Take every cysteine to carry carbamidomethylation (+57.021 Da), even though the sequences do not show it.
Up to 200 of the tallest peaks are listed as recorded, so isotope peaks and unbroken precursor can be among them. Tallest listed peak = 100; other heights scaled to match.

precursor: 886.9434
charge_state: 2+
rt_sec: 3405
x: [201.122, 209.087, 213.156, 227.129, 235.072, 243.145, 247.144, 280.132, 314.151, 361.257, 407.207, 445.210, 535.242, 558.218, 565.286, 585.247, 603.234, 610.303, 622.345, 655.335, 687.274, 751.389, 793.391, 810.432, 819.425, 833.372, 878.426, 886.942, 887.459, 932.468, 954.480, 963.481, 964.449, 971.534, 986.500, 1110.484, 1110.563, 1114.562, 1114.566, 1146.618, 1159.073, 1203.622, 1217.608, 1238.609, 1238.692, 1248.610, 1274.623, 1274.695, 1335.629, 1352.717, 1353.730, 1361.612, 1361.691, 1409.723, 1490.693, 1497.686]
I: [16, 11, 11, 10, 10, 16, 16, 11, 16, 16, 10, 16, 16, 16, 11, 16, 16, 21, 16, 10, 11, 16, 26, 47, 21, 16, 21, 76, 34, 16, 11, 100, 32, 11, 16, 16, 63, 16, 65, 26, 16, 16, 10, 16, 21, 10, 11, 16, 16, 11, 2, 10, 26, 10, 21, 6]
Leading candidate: SIYGNKFPDENFTLK
Estimated confidence: 0.98
Also possible: none close
Chemical formula: C82H121N19O25 | Theoretical neutral mass: 1771.8781 Da | Error: -3.3 ppm | Matched intensity: 36% | Cleavages seen: 7 of 14 | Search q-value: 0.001
Labelled peaks: y8 at 963.48 | precursor(2+) at 886.94 | y9 at 1110.56 | b7-NH3 at 793.39 | precursor-NH3(2+) at 878.43 | y10 at 1238.61 | int PDENF at 603.23 | b5 at 535.24 | y11-NH3 at 1335.63 | b2 at 201.12 | y5 at 622.35 | y6 at 751.39 | y12 at 1409.72

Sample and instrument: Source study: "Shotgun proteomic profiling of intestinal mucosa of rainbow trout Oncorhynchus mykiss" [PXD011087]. The material is from Oncorhynchus mykiss. Recorded for this sample: material: posterior intestinal mucosa; treatment: Yersinia ruckeri biotype 1 (CSF007-82) bath exposure; time: 3 days post exposure; extract: FASP tryptic digest. Digestion of the proteins employed trypsin. Analysis was carried out on TripleTOF 5600.